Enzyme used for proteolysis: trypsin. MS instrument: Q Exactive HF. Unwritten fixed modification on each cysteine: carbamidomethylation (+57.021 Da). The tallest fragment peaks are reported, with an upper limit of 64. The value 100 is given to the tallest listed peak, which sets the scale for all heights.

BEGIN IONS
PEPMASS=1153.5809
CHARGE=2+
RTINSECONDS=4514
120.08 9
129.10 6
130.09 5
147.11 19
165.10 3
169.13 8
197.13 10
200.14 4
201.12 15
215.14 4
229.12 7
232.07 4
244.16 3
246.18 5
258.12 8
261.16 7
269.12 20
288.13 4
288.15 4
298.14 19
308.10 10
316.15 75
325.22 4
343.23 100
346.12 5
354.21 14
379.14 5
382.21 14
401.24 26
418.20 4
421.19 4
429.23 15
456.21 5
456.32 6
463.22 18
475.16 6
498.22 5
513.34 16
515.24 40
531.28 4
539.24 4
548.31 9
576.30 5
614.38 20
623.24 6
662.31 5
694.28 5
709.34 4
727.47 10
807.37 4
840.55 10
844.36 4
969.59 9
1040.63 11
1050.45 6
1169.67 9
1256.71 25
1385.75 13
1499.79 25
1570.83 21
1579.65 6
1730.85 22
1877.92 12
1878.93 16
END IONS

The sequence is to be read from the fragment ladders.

With a charge of 2+, the precursor at m/z 1153.5809 amounts to 2305.147 Da as a neutral molecule.

y ions read from the C-terminal end; the starting point is water plus a proton (19.018):
y1 147.11: +128.09 = K
y2 246.18: +99.07 = V
y3 343.23: +97.05 = P
y4 456.32: +113.09 = L/I
y5 513.34: +57.02 = G
y6 614.38: +101.04 = T
y7 727.47: +113.09 = L/I
y8 840.55: +113.08 = L/I
y9 969.59: +129.04 = E
y10 1040.63: +71.04 = A
y11 1169.67: +129.04 = E
y12 1256.71: +87.04 = S
y13 1385.75: +129.04 = E
y14 1499.79: +114.04 = N
y15 1570.83: +71.04 = A
y16 1730.85: +160.02 = C(+57.02)
y17 1877.92: +147.07 = F
Last y -> MH+ (whole peptide): 428.23 = a gap (residues unknown)

b-ion series, N-terminus onward, starting at 1.007 (a proton):
b2 201.12: +200.11 = possibly L/I + S, or T + V
b3 316.15: +115.03 = D
b4 429.23: +113.08 = L/I
b5 576.30: +147.07 = F
b7 807.37: +231.07 = possibly A + C(+57.02)
b9 1050.45: +243.08 = possibly D + Q, or E + N

Partial sequence: [200.11 Da]DLFCANESEAELLTGLPVK. L is written for L/I.

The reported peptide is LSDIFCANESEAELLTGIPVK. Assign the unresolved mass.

200.11 = LS (calculated 200.116)
The peptide's calculated mass is 2305.151 Da.

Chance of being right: 0.99
Annotation: y3 343.23 | b3 316.15 | a4 401.24 | y14 1499.79 | y12 1256.71 | y16 1730.85 | y15 1570.83 | y6 614.38 | b3-H2O 298.14 | y1 147.11 | internal SDIF 463.22 | y5 513.34 | y17 13C 1878.93 | b4 429.23 | b2 201.12 | y13 1385.75 | y17 1877.92 | y10 1040.63 | internal PV 197.13 | y8 840.55 | y7 727.47 | internal FC 308.10 | y9 969.59 | a5 548.31 | imm(F) 120.08 | y11 1169.67 | internal PV-CO 169.13 | internal DI 229.12 | internal IF 261.16 | internal CANE 475.16 | b9 1050.45 | y4 456.32 | y1-H2O 129.10 | y1-NH3 130.09 | y2 246.18 | internal FCA 379.14 | internal CAN 346.12 | b5 576.30 | internal CA 232.07 | internal LT 215.14 | y3-H2O 325.22 | internal IFC 421.19 | b7 807.37 | a3 288.15